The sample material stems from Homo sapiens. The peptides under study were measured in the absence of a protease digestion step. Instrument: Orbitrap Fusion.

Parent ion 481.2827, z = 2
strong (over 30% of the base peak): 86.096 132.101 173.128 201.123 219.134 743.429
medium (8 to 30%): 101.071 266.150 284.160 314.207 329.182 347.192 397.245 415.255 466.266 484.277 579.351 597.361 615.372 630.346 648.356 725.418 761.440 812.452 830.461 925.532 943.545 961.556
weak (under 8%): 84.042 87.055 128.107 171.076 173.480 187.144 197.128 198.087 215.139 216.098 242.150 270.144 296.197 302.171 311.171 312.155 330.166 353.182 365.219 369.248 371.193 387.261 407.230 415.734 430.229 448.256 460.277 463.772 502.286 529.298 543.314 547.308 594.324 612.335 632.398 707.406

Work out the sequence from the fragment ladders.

For the precursor at m/z 481.2827 in charge state 2+, the neutral mass is 960.551 Da.

y series, C-terminal residue first, counted from water plus a proton (19.018):
y1 132.101: +113.083 = L/I
y2 219.134: +87.033 = S
y3 347.192: +128.058 = Q
y4 460.277: +113.085 = L/I
y5 547.308: +87.031 = S
y6 648.356: +101.048 = T
y7 761.440: +113.084 = L/I
Delta mass, final y ion to intact peptide (MH+): 200.12 = a gap (could be L/I + S, or T + V, in either order)

b ions in order from the N-terminus, measured from a proton (1.007):
b2 201.123: +200.116 = a gap (could be L/I + S, or T + V, in either order)
b3 314.207: +113.084 = L/I
b4 415.255: +101.048 = T
b5 502.286: +87.031 = S
b6 615.372: +113.086 = L/I
b7 743.429: +128.057 = Q
b8 830.461: +87.032 = S
Subtracting water and the last b ion from MH+: 113.09 = L/I

The steps fix <gap 200.116>LTSLQSL, where a mass stands for residues that they leave open. Any L could be I.

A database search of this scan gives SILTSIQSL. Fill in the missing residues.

200.116: SI, 200.116 by calculation
Calculated mass 960.549 Da; observed 960.551 Da.

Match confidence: 0.99
Peak annotations: 173.128 is a2+, 86.096 is L/I immonium, 219.134 is y2+, 201.123 is b2+, 743.429 is b7+, 132.101 is y1+, 761.440 is y7+, 597.361 is b6-H2O+, 329.182 is y3-H2O+, 347.192 is y3+, 415.255 is b4+, 284.160 is internal-LTS-H2O, 830.461 is b8+, 314.207 is b3+, 961.556 is p+, 484.277 is b5-H2O+, 725.418 is b7-H2O+, 812.452 is b8-H2O+, 648.356 is y6+, 630.346 is y6-H2O+, 397.245 is b4-H2O+, 101.071 is Q immonium, 615.372 is b6+, 547.308 is y5+, 215.139 is internal-LT, 242.150 is internal-IQ, 197.128 is internal-LT-H2O, 502.286 is b5+, 430.229 is internal-TSIQ, 460.277 is y4+, 198.087 is internal-QS-H2O, 529.298 is y5-H2O+, 330.166 is y3-NH3+, 302.171 is internal-LTS, 216.098 is internal-QS, 187.144 is internal-LT-CO, 387.261 is a4+, 296.197 is b3-H2O+